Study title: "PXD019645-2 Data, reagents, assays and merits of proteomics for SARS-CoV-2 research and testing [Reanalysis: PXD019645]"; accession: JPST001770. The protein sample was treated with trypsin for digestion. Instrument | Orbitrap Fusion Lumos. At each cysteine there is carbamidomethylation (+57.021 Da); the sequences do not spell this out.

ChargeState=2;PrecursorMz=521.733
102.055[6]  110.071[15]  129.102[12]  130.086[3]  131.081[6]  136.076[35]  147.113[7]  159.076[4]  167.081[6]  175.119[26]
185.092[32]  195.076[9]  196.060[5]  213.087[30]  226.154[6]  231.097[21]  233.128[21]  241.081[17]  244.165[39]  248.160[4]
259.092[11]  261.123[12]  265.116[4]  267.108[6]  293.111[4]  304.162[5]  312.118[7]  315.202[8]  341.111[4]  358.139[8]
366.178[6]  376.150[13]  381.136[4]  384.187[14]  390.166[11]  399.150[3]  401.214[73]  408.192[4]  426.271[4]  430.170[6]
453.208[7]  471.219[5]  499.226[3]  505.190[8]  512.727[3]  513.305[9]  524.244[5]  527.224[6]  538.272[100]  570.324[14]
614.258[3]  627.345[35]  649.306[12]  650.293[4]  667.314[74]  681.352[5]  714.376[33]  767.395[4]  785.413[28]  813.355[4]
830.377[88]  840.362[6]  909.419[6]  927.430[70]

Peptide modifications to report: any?
No reportable modification.

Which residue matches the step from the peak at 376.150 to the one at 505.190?
Gap: 129.040 | Match: glutamate (E) | Residue mass: 129.043

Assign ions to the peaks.
m/z 175.119: y1 +R
m/z 304.162: y2 +E
m/z 401.214: y3 +P
m/z 538.272: y4 +H
m/z 667.314: y5 +E
m/z 830.377: y6 +Y
m/z 927.430: y7 +P
m/z 213.087: b2 +DP
m/z 376.150: b3 +Y
m/z 505.190: b4 +E
m/z 384.187: y3-NH3
m/z 649.306: y5-H2O
m/z 650.293: y5-NH3
m/z 813.355: y6-NH3
m/z 909.419: y7-H2O
m/z 195.076: b2-H2O
m/z 358.139: b3-H2O
m/z 185.092: a2
m/z 512.727: precursor-H2O²⁺
m/z 233.128: int PY-CO
m/z 261.123: int PY
m/z 265.116: int YE-CO
m/z 267.108: int EH
m/z 293.111: int YE
m/z 390.166: int PYE
m/z 430.170: int YEH
m/z 527.224: int PYEH
m/z 102.055: imm E
m/z 110.071: imm H
m/z 136.076: imm Y

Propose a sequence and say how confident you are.
DPYEHPER (confidence 99%)

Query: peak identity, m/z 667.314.
The peak at m/z 667.314 belongs to y5, i.e. the last 5 residues (EHPER), charge 1+.

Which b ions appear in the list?
b2, b3 and b4.

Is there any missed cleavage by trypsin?
None.